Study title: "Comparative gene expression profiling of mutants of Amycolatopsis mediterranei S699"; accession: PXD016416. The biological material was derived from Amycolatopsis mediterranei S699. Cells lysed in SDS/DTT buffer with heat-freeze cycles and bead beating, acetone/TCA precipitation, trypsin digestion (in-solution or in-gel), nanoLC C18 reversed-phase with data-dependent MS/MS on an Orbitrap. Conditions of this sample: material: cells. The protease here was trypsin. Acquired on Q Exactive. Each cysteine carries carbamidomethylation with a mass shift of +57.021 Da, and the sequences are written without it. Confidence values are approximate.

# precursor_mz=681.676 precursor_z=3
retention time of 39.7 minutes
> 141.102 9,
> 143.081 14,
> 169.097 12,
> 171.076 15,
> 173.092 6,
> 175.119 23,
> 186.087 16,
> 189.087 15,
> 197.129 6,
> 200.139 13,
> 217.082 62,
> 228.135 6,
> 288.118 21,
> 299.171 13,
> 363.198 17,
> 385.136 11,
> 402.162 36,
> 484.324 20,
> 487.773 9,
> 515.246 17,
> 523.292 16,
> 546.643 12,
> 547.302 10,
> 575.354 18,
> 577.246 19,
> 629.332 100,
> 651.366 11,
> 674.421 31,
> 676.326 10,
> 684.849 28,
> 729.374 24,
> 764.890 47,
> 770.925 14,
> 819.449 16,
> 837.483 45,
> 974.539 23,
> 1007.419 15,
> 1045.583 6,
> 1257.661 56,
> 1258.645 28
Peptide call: TDANIAAEPDAHYVLVSTR [99%]
Chemical formula: C88H139N25O31
Explained intensity: 77%
Cleavages seen: 13 of 18
Organism: Amycolatopsis mediterranei
Precursor neutral mass: 2042.006 Da
Order taken from the database: T1-D2, A7-E8, P9-D10, L15-V16, S17-T18
Peak assignments: [(143.08, "int AA"), (175.12, "y1"), (186.09, "int AN"), (189.09, "a2"), (200.14, "int NI-CO"), (217.08, "b2"), (228.14, "int NI"), (288.12, "b3"), (299.17, "int ANI"), (363.20, "y3"), (385.14, "b4-NH3"), (402.16, "b4"), (487.77, "y8^2"), (515.25, "b5"), (523.29, "y9^2"), (575.35, "y5"), (629.33, "y11^2"), (674.42, "y6"), (684.85, "y12-H2O^2"), (729.37, "y13^2"), (764.89, "y14^2"), (837.48, "y7"), (974.54, "y8"), (1045.58, "y9"), (1257.66, "y11")]